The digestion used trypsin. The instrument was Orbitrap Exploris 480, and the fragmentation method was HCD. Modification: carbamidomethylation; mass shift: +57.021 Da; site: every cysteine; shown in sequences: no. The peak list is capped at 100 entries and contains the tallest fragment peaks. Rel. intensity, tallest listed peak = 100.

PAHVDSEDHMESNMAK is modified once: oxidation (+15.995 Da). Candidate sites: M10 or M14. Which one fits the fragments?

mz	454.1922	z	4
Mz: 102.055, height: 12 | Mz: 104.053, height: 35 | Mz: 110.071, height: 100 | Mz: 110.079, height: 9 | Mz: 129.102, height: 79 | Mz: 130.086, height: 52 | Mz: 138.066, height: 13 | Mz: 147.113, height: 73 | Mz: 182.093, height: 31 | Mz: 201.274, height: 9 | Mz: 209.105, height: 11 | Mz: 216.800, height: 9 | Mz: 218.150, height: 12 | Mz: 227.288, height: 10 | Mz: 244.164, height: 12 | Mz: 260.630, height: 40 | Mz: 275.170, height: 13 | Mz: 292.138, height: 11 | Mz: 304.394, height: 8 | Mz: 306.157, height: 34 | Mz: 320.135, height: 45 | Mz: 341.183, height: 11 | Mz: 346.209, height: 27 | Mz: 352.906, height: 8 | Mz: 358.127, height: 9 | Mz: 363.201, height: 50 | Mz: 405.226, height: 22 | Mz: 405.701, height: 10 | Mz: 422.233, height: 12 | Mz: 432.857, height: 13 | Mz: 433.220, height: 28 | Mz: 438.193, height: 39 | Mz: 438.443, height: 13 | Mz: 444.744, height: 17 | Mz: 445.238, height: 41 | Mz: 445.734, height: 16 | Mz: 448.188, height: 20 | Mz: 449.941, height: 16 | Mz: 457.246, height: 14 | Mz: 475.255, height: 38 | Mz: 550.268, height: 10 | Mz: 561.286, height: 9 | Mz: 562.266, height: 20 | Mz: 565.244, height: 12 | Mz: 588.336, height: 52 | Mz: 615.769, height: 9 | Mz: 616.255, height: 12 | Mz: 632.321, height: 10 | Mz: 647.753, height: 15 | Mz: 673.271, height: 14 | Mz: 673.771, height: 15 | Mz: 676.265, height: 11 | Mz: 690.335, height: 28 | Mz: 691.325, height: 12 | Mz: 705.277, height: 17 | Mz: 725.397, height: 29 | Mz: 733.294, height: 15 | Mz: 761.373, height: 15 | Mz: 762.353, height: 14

With the modification on M10 there is a fit to y5 at 550.268, b12++ at 676.265 and b13++ at 733.294; with it on M14 there is not. Assigned site M10: PAHVDSEDHM[Oxidation]ESNMAK.

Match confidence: almost certain
Assignments:
E immonium	102.06
M immonium	104.05
H immonium	110.07
y1-H2O	129.10
y1-NH3	130.09
y1	147.11
y2	218.15
b5++	260.63
b3	306.16
b4	405.23
prec-CH4SO++++	438.19
prec-CH4SO++++ 13C	438.44
prec-NH3++++	449.94
y5	550.27
y11++	647.75
y12-CH4SO++	673.27
y12-CH4SO++ 13C	673.77
b12++	676.27
y12++	705.28
b13++	733.29